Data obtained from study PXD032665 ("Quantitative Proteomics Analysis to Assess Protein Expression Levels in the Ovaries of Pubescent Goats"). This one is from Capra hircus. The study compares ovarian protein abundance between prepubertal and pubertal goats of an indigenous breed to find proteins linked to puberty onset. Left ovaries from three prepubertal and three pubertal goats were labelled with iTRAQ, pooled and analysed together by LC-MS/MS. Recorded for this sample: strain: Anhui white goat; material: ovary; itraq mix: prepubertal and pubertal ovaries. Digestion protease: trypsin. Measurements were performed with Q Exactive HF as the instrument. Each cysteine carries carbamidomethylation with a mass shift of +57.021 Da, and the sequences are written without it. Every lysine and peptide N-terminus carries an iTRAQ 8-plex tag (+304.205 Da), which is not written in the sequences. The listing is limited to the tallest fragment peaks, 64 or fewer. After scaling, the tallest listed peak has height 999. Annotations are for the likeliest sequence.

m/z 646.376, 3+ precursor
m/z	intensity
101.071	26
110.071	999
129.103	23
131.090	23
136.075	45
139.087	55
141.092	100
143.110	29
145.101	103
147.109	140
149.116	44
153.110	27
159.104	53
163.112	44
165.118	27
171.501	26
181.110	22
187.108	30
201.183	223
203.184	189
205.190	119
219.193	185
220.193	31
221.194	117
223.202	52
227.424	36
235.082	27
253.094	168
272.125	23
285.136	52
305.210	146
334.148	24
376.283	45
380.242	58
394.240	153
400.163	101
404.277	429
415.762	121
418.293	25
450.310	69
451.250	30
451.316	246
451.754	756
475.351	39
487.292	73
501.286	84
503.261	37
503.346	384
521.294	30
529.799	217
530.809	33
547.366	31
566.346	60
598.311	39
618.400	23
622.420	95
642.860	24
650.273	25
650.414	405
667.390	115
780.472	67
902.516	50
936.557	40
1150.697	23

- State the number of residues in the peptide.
  The peptide is 12 residues long.

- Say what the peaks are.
  y1 (451.316), y2 (566.346), y3 (667.390), y4 (780.472), y6 (936.557), b1 (404.277), b2 (503.346), b3 (650.414), b4^2 (394.240), b5^2 (451.754), b6^2 (501.286), b7^2 (529.799), a1 (376.283), a2 (475.351), a3 (622.420), internal HD (253.094), internal DVG (272.125), Imm-H (110.071), intact tag (305.210)

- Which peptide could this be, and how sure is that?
  1. VVFHDVGVLTDK - 0.99

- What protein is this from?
  Xyloside xylosyltransferase 1 (XXYLT1, A0A452FYB6), residues 169 to 180.